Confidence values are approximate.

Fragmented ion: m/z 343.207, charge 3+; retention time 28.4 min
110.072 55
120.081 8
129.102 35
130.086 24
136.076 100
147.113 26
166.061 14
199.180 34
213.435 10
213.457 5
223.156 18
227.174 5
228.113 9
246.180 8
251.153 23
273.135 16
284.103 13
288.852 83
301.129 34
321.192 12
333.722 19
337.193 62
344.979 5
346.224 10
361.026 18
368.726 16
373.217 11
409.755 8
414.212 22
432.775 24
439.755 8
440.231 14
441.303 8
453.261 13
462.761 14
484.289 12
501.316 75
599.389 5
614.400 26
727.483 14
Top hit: YHLLPRTK, very strong, 99%
Modifications: none | Elemental formula: C48H78N14O11 | Share of listed intensity explained: 64% | Backbone bonds with an ion: 5 of 7 | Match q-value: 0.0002 | Measured neutral mass: 1026.599 Da
Fragment annotation:
110.072	immonium H
129.102	y1-H2O
130.086	y1-NH3
136.076	immonium Y
147.113	y1
199.180	internal LL-CO
227.174	internal LL
273.135	a2
288.852	y7 3+
301.129	b2
414.212	b3
432.775	y7 2+
484.289	y4-NH3
501.316	y4
614.400	y5
727.483	y6

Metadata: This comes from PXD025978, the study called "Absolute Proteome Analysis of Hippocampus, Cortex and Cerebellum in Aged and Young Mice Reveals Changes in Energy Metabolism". The sample originates from Mus musculus. Recorded for this sample: strain: C57BL/10J; extract: SDS lysate, MED FASP LysC and trypsin digest. Proteolysis: trypsin. Data were collected with HCD fragmentation on Q Exactive HF.